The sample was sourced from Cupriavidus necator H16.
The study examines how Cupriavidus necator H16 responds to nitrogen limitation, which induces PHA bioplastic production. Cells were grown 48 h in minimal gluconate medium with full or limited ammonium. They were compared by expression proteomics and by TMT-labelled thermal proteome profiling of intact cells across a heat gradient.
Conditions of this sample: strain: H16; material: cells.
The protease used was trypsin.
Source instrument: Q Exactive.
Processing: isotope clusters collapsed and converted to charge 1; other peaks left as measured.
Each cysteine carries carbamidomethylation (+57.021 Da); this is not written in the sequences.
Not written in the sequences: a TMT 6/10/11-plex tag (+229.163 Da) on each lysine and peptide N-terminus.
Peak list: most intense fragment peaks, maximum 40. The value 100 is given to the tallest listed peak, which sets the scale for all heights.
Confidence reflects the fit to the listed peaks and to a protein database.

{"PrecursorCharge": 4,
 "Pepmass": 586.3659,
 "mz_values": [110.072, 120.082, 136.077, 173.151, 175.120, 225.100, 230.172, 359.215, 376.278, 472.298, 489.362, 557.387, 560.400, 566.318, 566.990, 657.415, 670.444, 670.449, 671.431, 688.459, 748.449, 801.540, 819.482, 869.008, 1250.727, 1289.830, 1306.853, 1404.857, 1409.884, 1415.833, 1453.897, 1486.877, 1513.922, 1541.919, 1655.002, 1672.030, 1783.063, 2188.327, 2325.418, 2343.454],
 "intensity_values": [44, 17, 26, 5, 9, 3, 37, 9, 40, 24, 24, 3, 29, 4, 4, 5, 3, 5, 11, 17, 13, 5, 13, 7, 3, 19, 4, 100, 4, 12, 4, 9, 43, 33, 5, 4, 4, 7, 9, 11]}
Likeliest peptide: ELIYAIKDHLQAIK (almost certain, 99%)
Mods: only the fixed ones | Mass error: +0.1 ppm | Bonds covered: 11 of 13 | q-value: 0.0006 | Protein match: GTPase Obg (obg, Q0K6P6) | Species: Cupriavidus necator | Residues the ladder does not order: I3-Y4, I6-K7
Peak assignments:
376.278 y1
489.362 y2
560.400 y3
688.459 y4
801.540 y5
359.215 b1
472.298 b2
748.449 b4
819.482 b5
1289.830 b7
1404.857 b8
1541.919 b9
1655.002 b10
1783.063 b11
670.449 y4-H2O
671.431 y4-NH3
557.387 a3
1513.922 a9
657.415 internal AIKD
110.072 imm. H
136.077 imm. Y
230.172 intact tag